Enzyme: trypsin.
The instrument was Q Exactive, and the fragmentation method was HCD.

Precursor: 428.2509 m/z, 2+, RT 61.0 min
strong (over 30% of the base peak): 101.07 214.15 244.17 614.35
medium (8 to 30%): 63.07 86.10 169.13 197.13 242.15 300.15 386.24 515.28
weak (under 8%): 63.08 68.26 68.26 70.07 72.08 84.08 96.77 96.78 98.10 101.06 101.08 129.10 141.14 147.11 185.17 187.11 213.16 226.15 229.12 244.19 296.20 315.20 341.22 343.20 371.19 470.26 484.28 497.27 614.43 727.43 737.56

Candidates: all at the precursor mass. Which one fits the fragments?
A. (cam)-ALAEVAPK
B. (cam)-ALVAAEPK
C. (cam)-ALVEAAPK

Final answer: C, (cam)-ALVEAAPK. For the b and y ions, the match counts are 6 for A, 7 for B and 10 for C.

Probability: 85%
Interpreted peaks:
ion	m/z
Imm-P	70.07
Imm-V	72.08
Imm-K-17	84.08
Imm-L/I	86.10
a1	101.07
y1-18	129.10
y1	147.11
internal LV-28	185.17
internal LV	213.16
a2	214.15
y2-18	226.15
internal VE	229.12
b2	242.15
y2	244.17
internal VEA	300.15
y3	315.20
b3	341.22
internal VEAA	371.19
y4	386.24
b4	470.26
y5-18	497.27
y5	515.28
y6	614.35
y7	727.43